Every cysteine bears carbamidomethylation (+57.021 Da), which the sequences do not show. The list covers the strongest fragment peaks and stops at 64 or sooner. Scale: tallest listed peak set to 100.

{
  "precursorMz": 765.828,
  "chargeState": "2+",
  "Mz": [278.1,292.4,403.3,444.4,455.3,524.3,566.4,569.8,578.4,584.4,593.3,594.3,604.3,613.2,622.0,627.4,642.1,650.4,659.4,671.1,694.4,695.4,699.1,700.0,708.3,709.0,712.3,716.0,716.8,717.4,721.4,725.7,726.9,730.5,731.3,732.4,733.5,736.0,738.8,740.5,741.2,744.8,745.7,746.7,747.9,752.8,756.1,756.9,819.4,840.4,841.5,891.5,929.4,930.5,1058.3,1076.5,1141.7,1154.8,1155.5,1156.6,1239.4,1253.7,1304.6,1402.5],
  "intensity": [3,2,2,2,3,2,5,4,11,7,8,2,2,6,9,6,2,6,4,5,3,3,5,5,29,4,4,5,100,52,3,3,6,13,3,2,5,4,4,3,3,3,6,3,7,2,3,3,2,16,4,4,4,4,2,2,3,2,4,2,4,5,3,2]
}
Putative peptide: KYYEQKS[Phospho]FVSGD, 99%
Modified residues: phosphorylation on S7
Chemical formula: C66H96N15O25P
Monoisotopic mass: 1529.6439 Da
Explained intensity: 48%
Backbone bonds with an ion: 7 of 11
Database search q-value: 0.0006
Measured neutral mass: 1529.641 Da
Interpreted peaks: 278.1: y3, 292.4: b2, 455.3: b3, 524.3: y5, 566.4: b4-H2O, 578.4: b9-H3PO4++, 584.4: b4, 593.3: y6-H3PO4, 594.3: y6-H3PO4 iso1, 622.0: b10-H3PO4++, 650.4: b11-H3PO4++, 694.4: b5-H2O, 712.3: b5, 716.8: prec-H3PO4++, 721.4: y7-H3PO4, 840.4: b6, 841.5: b6 iso1, 930.5: y8-NH3, 1141.7: y10-H3PO4, 1155.5: b9-H3PO4, 1156.6: b9-H3PO4 iso1, 1253.7: b9, 1304.6: y11-H3PO4

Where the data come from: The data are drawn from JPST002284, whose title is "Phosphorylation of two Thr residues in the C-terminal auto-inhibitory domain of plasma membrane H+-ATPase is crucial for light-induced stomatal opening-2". The biological source of the sample is Arabidopsis thaliana. Sample details: material: guard cell protoplasts; extract: phosphopeptide enrichment (HAMMOC titania). The proteins had been digested by trypsin. The mass spectrometer was LTQ Orbitrap. Fragments were measured at unit resolution, so match them within 0.5 m/z.